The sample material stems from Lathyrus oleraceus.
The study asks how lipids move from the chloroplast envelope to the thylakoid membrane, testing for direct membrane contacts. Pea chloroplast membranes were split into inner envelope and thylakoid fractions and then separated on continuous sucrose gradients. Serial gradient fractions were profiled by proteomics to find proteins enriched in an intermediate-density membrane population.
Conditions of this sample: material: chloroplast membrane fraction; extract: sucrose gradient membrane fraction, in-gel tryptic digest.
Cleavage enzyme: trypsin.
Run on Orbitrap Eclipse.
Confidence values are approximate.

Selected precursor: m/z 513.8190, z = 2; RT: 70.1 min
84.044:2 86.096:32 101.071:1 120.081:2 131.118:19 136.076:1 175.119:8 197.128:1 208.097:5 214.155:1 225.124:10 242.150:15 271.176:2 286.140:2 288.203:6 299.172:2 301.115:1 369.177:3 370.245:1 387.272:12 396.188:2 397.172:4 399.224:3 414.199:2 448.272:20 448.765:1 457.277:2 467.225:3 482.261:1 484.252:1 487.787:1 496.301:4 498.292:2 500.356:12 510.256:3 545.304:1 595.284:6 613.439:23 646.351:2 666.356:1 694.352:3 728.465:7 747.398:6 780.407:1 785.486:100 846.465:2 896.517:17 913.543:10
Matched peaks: 785.486 y7 | 86.096 L/I immonium | 613.439 y5 | 448.272 y8-H2O²⁺ | 896.517 y8-NH3 | 242.150 b2 | 500.356 y4 | 387.272 y3 | 913.543 y8 | 225.124 b2-NH3 | 175.119 y1 | 728.465 y6 | 288.203 y2 | 397.172 b4-NH3 | 510.256 b5-NH3 | 399.224 GDLL internal | 84.044 Q-NH3 immonium | 396.188 b4-H2O | 457.277 y8²⁺ | 271.176 a3 | 286.140 GDL internal | 299.172 b3 | 414.199 b4 | 301.115 QGD internal | 370.245 y3-NH3 | 214.155 a2 | 448.765 y8-NH3²⁺ | 101.071 Q immonium
Possible peptides:
1. LQGDLLVLR - 99%
PTMs: none
Error: +0.1 ppm
Intensity explained: 82%
Bonds covered: 8 of 8
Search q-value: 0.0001
From protein: Large ribosomal subunit protein uL29c (KIW84_071468, A0A9D4ZW27)
Residues: 78-86